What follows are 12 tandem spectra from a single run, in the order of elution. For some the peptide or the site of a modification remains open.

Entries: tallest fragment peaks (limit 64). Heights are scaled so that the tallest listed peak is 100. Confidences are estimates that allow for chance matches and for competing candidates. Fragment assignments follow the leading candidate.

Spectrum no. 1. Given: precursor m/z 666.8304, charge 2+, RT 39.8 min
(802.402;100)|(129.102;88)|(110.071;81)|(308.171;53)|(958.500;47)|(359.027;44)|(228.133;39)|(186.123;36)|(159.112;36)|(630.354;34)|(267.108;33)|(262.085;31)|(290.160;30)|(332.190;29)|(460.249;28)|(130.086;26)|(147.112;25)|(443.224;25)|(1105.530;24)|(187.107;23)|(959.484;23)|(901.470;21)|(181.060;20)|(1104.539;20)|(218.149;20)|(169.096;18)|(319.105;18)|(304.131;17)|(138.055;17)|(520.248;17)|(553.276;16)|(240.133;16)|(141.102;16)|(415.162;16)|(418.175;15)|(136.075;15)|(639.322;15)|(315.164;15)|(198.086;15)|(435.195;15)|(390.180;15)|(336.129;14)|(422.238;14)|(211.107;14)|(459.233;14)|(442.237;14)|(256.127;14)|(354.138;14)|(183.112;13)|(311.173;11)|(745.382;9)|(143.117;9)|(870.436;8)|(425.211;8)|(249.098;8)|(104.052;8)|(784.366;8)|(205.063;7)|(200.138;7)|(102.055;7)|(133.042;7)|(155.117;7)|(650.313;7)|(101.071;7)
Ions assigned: y8 802.40 | y1-H2O 129.10 | y10 958.50 | b2 228.13 | y6 630.35 | y3 332.19 | y4 460.25 | y1-NH3 130.09 | y1 147.11 | y4-NH3 443.22 | y11 1105.53 | y9 901.47 | y2 218.15 | internal-NM(+15.99)G 319.11 | internal-M(+15.99)GV 304.13 | b4-NH3 415.16 | internal-NM(+15.99)GV 418.18 | y3-NH3 315.16 | b2-NH3 211.11 | y9-H2O++ 442.24 | y7 745.38 | M immonium 104.05 | a2 200.14 | Q immonium 101.07
Putative peptide: INM(+15.99)GVGDAVQNAK, 0.99
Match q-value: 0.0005

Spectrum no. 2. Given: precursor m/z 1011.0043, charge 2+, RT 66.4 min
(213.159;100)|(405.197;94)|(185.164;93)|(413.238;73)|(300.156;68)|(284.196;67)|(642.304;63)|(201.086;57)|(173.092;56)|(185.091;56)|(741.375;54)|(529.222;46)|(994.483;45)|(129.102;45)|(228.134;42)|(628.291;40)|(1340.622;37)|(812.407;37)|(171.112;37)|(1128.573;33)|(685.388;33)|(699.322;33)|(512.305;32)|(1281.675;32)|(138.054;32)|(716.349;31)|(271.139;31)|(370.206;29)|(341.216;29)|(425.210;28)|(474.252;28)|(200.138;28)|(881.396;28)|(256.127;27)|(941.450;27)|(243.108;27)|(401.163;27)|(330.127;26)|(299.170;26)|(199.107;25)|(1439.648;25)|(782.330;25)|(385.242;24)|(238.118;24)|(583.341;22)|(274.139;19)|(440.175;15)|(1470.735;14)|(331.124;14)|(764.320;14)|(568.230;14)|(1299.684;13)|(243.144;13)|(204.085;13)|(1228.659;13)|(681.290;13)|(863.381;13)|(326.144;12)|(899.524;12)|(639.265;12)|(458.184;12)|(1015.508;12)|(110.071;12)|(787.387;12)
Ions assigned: b2 213.16 | a2 185.16 | b4 413.24 | internal-VAE 300.16 | b3 284.20 | y2-H2O 173.09 | internal-VAG 228.13 | b5 512.31 | a4 385.24 | b6 583.34 | y3-H2O 274.14 | b15 1470.74 | internal-TND 331.12
Putative peptide: LVAEVASKTNDVAGDGTTTAT, 0.90
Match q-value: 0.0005

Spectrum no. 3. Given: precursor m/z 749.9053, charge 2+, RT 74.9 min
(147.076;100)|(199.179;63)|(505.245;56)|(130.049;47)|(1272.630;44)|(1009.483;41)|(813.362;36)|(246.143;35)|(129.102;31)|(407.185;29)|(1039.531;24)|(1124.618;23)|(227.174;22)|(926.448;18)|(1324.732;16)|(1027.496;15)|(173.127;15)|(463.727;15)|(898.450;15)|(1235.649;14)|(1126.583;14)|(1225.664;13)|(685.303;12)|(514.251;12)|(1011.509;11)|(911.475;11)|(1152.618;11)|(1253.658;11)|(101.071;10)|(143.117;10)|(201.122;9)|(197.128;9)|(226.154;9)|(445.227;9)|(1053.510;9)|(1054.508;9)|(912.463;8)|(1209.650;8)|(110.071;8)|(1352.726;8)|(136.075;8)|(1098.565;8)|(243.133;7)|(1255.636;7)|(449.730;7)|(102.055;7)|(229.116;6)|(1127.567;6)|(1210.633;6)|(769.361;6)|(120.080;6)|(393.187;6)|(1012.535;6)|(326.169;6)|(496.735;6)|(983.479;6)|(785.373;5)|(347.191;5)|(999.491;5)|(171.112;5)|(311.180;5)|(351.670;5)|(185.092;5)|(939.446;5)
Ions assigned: y1 147.08 | a2 199.18 | y1-NH3 130.05 | y12 1272.63 | y2 246.14 | b10 1039.53 | a11 1124.62 | b2 227.17 | a13 1324.73 | internal-TV-CO 173.13 | b12-H2O 1235.65 | a12 1225.66 | b9 911.48 | b11 1152.62 | b12 1253.66 | Q immonium 101.07 | internal-TV 201.12 | b13 1352.73 | E immonium 102.06 | y2-NH3 229.12 | y3 347.19 | internal-PGR 311.18
Putative peptide: LLPGRMGGEQITVQ, 0.90
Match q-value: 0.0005

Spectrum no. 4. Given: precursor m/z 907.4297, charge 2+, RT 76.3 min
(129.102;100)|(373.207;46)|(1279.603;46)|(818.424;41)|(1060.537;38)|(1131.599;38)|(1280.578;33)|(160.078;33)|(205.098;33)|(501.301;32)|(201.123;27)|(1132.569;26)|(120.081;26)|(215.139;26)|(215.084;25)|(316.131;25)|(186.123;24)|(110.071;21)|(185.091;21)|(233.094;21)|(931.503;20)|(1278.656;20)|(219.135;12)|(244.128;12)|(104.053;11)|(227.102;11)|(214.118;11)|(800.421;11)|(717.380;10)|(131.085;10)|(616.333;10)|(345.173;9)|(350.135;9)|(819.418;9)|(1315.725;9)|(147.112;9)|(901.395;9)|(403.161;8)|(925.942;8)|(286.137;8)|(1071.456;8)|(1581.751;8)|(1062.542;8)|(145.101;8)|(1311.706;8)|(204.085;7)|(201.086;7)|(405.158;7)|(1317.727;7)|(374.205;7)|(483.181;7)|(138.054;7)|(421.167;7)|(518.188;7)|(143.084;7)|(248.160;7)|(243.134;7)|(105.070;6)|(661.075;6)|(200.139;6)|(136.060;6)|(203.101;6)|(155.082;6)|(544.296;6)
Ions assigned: y1-H2O 129.10 | y3 373.21 | y7 818.42 | y9 1060.54 | y10 1131.60 | a2 205.10 | y4 501.30 | F immonium 120.08 | internal-IT 215.14 | b2-H2O 215.08 | b3-H2O 316.13 | internal-TT-H2O 185.09 | b2 233.09 | y8 931.50 | y11 1278.66 | internal-DK 244.13 | M immonium 104.05 | internal-PE 227.10 | y7-H2O 800.42 | y6 717.38 | y5 616.33 | internal-TDK 345.17 | internal-SDF 350.14 | y1 147.11 | b4-H2O 403.16 | y14 1581.75 | internal-AE 201.09 | internal-TTSD 405.16 | b4 421.17 | b5-H2O 518.19 | internal-EI 243.13 | internal-TT 203.10
Putative peptide: MTTSDFAEITTDKPEK, 0.99
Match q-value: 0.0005

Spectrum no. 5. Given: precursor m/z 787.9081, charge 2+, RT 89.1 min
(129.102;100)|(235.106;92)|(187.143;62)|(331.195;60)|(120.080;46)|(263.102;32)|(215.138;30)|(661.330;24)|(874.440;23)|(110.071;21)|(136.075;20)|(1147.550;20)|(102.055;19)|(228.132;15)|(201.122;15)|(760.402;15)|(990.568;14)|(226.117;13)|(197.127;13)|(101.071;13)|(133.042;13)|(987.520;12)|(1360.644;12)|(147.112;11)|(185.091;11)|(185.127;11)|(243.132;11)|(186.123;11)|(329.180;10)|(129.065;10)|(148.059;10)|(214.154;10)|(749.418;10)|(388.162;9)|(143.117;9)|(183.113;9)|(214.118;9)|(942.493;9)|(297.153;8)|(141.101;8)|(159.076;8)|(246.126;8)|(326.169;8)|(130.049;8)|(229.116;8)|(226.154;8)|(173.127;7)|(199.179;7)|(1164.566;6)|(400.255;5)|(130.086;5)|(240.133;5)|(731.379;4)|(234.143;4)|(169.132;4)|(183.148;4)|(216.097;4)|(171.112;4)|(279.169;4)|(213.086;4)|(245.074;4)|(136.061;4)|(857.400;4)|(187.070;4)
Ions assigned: y1-H2O 129.10 | a2 187.14 | y3 331.20 | b2 215.14 | y6 661.33 | y8 874.44 | y10 1147.55 | internal-LGG 228.13 | y7 760.40 | b2-H2O 197.13 | C(cam) immonium 133.04 | y9 987.52 | y1 147.11 | b4 329.18 | internal-C(+57.02)LN 388.16 | internal-GGV 214.12 | y1-NH3 130.09 | y2 234.14
Putative peptide: TLGGVC(+57.02)LNVGC(+57.02)IPSK, 0.99
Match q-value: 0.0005

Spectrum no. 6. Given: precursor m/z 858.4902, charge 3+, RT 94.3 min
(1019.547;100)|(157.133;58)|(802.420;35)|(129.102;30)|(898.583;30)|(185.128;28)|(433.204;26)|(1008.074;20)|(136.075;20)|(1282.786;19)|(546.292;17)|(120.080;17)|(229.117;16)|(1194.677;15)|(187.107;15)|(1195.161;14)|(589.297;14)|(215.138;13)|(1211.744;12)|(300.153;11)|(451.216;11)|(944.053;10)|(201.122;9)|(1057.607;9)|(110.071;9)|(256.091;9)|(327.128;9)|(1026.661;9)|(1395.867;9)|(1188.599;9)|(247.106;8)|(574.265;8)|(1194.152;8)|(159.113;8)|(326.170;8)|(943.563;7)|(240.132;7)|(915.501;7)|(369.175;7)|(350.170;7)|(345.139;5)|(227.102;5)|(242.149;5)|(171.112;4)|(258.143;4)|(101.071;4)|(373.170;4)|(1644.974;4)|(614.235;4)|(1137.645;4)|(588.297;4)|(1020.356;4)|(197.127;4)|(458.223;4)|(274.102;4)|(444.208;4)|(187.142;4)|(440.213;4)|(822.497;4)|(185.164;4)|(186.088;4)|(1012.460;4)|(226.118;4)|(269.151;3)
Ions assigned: a2 157.13 | y1-H2O 129.10 | y8 898.58 | b2 185.13 | y18++ 1008.07 | y12 1282.79 | F immonium 120.08 | y11 1211.74 | b3 300.15 | y19++ 1057.61 | internal-DSA-H2O 256.09 | y9 1026.66 | y13 1395.87 | y22++ 1194.15 | y17++ 943.56 | internal-SAV-H2O 240.13 | b4-H2O 369.18 | internal-IAG 242.15 | internal-SAV 258.14 | Q immonium 101.07 | internal-DSAV 373.17 | b5 458.22 | internal-DSA 274.10 | b5-H2O 440.21 | y15++ 822.50
Putative peptide: AIDSAVEELTFIAGQKPVVTRAKK picked at isotope +2, 0.90
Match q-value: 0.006

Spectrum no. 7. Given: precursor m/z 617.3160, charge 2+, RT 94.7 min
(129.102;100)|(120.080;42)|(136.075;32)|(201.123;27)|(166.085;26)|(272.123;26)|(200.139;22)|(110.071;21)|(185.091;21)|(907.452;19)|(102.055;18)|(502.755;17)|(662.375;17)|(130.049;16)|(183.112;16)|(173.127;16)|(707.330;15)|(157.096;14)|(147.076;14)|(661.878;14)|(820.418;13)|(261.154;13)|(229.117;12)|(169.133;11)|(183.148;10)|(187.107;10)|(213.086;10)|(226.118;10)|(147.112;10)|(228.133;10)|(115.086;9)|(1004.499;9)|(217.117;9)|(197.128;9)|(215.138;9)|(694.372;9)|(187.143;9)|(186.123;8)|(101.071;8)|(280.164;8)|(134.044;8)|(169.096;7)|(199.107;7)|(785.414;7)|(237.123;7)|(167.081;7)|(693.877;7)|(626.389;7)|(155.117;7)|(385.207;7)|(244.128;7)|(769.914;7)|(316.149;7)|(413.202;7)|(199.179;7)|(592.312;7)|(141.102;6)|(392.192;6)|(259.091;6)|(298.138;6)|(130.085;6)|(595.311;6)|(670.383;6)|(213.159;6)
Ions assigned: y1-H2O 129.10 | a2 201.12 | y8 907.45 | y9++ 502.76 | y6 707.33 | y7 820.42 | y2 261.15 | b2 229.12 | y1 147.11 | y9 1004.50 | a4 385.21 | y2-NH3 244.13 | b4 413.20 | y5 592.31 | y3 392.19 | y1-NH3 130.09
Putative peptide: LDPSIDSLMNK picked at isotope +1, 0.99
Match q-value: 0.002

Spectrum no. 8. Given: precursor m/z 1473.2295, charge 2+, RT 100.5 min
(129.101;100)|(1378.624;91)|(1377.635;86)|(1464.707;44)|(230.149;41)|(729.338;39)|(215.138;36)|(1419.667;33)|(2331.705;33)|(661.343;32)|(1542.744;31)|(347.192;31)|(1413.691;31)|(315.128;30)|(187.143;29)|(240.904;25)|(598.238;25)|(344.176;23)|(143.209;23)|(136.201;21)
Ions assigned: precursor-NH3++ 1464.71 | b7 729.34 | b2 215.14 | y6 661.34 | y15 1542.74 | y3 347.19 | y14 1413.69 | internal-EGQ 315.13 | a2 187.14 | b3 344.18
Putative peptide: TLEEGQAVSFEIVEGN(+0.98)RGPQAANVTKEA, 0.60; TLEEGQAVSFEIVEGNRGPQ(+0.98)AANVTKEA, 0.20; TLEEGQAVSFEIVEGNRGPQAAN(+0.98)VTKEA, 0.05; something else, 0.15

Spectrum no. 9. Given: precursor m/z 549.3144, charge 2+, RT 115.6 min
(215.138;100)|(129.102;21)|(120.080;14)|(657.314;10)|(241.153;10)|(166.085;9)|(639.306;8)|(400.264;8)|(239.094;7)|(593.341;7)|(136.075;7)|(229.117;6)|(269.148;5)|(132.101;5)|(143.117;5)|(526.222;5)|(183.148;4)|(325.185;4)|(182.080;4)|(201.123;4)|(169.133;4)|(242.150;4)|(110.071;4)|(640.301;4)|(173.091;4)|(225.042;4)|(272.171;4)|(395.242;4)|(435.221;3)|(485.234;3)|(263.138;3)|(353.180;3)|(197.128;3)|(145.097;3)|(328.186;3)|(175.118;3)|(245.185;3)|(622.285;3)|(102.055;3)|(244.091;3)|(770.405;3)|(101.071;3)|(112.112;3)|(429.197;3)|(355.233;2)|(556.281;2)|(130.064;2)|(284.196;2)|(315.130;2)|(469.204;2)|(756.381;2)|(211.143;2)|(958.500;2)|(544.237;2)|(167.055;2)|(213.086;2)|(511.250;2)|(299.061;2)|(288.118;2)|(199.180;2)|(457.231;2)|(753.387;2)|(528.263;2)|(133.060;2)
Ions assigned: y2 215.14 | b7 657.31 | b7-H2O 639.31 | b6-H2O 526.22 | internal-AGL 242.15 | b7-NH3 640.30 | b2 173.09 | y2-H2O 197.13 | a2 145.10 | b8 770.41 | Q immonium 101.07 | internal-AGLI 355.23 | internal-GLI 284.20 | internal-ADQ 315.13 | b5-H2O 469.20 | b6 544.24 | b3 288.12 | b8-NH3 753.39
Putative peptide: TADQAGLIIPV, 0.99
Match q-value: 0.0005

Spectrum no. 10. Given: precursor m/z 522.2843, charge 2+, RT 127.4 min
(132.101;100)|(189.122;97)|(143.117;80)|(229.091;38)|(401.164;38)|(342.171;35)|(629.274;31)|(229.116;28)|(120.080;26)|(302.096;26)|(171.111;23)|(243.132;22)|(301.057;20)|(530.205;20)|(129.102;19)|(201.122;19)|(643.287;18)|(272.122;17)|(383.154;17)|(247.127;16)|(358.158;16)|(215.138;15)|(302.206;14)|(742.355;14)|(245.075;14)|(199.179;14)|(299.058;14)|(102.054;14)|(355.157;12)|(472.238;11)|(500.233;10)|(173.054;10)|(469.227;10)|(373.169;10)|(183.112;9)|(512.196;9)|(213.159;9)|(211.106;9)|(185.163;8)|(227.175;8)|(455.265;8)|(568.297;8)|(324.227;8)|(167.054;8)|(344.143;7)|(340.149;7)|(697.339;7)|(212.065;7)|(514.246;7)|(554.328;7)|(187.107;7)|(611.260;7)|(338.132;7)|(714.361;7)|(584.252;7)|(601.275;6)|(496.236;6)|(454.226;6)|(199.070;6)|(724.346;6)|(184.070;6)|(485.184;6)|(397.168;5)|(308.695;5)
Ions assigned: y1 132.10 | y2 189.12 | b4 401.16 | b6 629.27 | internal-GDE 302.10 | y2-H2O 171.11 | a2 129.10 | b3 272.12 | b4-H2O 383.15 | internal-EVE 358.16 | y3 302.21 | b7 742.36 | E immonium 102.05 | a5 472.24 | b5 500.23 | a4 373.17 | internal-DEV 344.14 | internal-EVE-H2O 340.15 | b6-H2O 611.26 | a7 714.36 | a6 601.28 | b7-H2O 724.35
Putative peptide: VGDEVEIIGL, 0.99
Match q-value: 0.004

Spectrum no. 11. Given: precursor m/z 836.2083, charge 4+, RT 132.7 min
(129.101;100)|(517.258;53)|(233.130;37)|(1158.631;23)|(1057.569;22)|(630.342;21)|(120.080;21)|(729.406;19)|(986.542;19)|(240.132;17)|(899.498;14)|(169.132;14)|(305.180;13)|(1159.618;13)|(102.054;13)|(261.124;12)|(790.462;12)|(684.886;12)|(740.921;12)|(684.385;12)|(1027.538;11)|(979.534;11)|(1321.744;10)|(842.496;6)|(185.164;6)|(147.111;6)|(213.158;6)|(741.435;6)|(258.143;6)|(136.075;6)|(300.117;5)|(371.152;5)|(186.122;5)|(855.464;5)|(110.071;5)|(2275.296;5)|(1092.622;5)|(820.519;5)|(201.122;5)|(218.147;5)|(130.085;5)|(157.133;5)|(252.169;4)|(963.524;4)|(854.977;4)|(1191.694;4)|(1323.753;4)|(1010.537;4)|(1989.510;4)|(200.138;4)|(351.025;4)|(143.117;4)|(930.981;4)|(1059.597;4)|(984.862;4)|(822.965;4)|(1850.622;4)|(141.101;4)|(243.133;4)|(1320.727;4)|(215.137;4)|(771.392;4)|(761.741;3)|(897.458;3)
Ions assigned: y1-H2O 129.10 | y5 517.26 | a2 233.13 | y12 1158.63 | y11 1057.57 | y6 630.34 | y7 729.41 | y10 986.54 | internal-EK-H2O 240.13 | y9 899.50 | y3 305.18 | E immonium 102.05 | b2 261.12 | b14++ 790.46 | b12++ iso1 684.89 | b13++ 740.92 | b12++ 684.39 | b18++ 1027.54 | y8 842.50 | internal-VI-CO 185.16 | y1 147.11 | internal-VI 213.16 | internal-EK 258.14 | internal-PDS 300.12 | internal-PDSA 371.15 | y2-NH3 201.12 | y2 218.15 | y1-NH3 130.09 | b15++ 854.98 | y2-H2O 200.14 | internal-IE 243.13 | internal-IE-CO 215.14 | b7 771.39 | b20+++ 761.74
Putative peptide: M(+15.99)LKPLGDRVVIELVESEEKTASGIVLPDSAK picked at isotope +2, 0.99
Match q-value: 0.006

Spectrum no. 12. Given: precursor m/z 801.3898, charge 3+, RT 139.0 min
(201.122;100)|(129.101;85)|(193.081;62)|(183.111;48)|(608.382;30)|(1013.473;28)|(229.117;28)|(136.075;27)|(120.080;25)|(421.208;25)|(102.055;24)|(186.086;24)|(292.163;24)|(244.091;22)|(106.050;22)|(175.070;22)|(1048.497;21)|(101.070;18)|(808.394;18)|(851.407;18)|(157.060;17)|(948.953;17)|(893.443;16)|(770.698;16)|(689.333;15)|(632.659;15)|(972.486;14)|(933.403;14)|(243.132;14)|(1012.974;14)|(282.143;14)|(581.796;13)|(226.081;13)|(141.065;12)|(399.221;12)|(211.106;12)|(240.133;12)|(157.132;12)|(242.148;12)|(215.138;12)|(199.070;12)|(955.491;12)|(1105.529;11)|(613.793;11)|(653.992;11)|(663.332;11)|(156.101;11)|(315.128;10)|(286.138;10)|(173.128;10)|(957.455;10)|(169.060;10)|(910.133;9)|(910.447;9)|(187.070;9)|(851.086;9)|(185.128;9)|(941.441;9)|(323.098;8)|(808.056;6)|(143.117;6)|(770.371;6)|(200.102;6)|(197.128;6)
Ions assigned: y2 193.08 | b17++ iso1 1013.47 | Y immonium 136.08 | F immonium 120.08 | b3 421.21 | E immonium 102.06 | b2 292.16 | y1 106.05 | y2-H2O 175.07 | b18++ 1048.50 | Q immonium 101.07 | b7 851.41 | b16++ 948.95 | b17++ 1012.97 | b3++ 211.11 | b5 663.33
Putative peptide: YKEIESTLQDEADRFAQALSS picked at isotope +1, 0.90
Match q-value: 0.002

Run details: The sample was sourced from Bacillus subtilis subsp. subtilis str. 168. Conditions of this sample: strain: 168 trp+; material: cells (intracellular proteins); extract: Lys-C digest; method: Q Exactive, HCD. These are HCD spectra.